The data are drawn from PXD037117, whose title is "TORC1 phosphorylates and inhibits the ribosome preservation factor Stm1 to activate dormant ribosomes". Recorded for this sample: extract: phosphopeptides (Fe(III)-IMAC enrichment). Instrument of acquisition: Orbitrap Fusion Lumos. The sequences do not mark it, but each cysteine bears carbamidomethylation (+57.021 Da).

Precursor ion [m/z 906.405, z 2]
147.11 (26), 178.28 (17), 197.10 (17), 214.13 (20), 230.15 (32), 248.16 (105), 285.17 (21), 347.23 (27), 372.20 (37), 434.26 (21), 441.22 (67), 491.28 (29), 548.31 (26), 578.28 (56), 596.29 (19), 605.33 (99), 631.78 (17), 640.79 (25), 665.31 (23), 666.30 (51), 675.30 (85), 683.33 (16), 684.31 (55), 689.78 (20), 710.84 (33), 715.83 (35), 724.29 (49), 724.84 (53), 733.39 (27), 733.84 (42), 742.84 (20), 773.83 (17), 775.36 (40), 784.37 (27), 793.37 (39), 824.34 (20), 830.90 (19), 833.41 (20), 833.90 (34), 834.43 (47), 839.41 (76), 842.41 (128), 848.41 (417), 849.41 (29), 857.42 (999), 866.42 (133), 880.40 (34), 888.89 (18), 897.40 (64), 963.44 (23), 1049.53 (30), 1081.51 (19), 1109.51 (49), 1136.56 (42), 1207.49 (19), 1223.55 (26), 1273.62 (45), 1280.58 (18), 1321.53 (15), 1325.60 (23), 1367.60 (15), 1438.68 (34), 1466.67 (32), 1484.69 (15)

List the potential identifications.
* GRASS(+79.97)HSSQTQGGGSVTK | fairly high
* GRAS(+79.97)SHSSQTQGGGSVTK | very low
The site of the modification is ambiguous.

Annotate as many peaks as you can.
y1: 147.11
b2-NH3: 197.10
b2: 214.13
y2-H2O: 230.15
y2: 248.16
b3: 285.17
y3: 347.23
b4: 372.20
y4: 434.26
b5-H3PO4: 441.22
y5: 491.28
y6: 548.31
b6-H3PO4: 578.28
y7: 605.33
b14-H3PO4++: 640.79
b7-H3PO4: 665.31
b15-H3PO4++: 684.31
b14++: 689.78
b15-H2O++: 724.29
y8: 733.39
b16-H3PO4++: 733.84
b16-H2O++: 773.83
b17-H3PO4++: 784.37
b17-H2O++: 824.34
p-H3PO4++: 857.42
b9-H3PO4: 880.40
p-H2O++: 897.40
y11: 1049.53
b11-H3PO4: 1109.51
y12: 1136.56
b11: 1207.49
b13-H3PO4: 1223.55
y13: 1273.62
b14-H3PO4: 1280.58
b13: 1321.53
b15-H3PO4: 1367.60
b16-H3PO4: 1466.67

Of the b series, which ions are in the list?
b2, b3, b4, b11, b13 and b14.